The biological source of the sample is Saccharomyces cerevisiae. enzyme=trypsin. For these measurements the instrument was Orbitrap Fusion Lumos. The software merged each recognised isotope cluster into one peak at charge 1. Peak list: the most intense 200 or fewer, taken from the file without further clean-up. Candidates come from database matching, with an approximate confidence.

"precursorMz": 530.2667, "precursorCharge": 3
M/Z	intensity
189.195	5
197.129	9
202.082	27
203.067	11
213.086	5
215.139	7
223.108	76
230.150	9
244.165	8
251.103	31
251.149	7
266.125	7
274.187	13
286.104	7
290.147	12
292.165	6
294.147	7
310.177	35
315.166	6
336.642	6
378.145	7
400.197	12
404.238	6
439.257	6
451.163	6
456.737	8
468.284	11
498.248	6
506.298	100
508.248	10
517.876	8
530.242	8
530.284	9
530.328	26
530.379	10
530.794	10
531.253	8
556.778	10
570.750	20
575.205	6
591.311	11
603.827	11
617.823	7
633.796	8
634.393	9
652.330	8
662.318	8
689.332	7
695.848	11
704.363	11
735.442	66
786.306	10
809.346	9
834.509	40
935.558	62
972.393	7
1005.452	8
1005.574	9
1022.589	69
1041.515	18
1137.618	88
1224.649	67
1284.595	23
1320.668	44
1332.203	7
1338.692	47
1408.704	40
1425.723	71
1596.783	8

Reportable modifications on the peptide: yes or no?
Yes. Present: deamidation on N5.

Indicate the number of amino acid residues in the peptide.
14 amino acid residues.

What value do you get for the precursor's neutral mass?
Result 1587.778 Da; calc: (m/z − 1.00728) × 3.

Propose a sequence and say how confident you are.
YSNSN(+0.98)STVTKPVYK 90% / YSN(+0.98)SNSTVTKPVYK 10%
The peaks do not settle the modification site.

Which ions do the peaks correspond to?
197.13,PV internal
202.08,SN internal
203.07,SN(+0.98) internal
223.11,a2
230.15,TK internal
251.10,b2
292.17,y2-H2O
310.18,y2
468.28,y8++
506.30,y4
603.83,y11-H2O++
634.39,y5
704.36,y13-H2O++
735.44,y6
834.51,y7
935.56,y8
1022.59,y9
1137.62,y10
1224.65,y11
1338.69,y12
1408.70,y13-NH3
1425.72,y13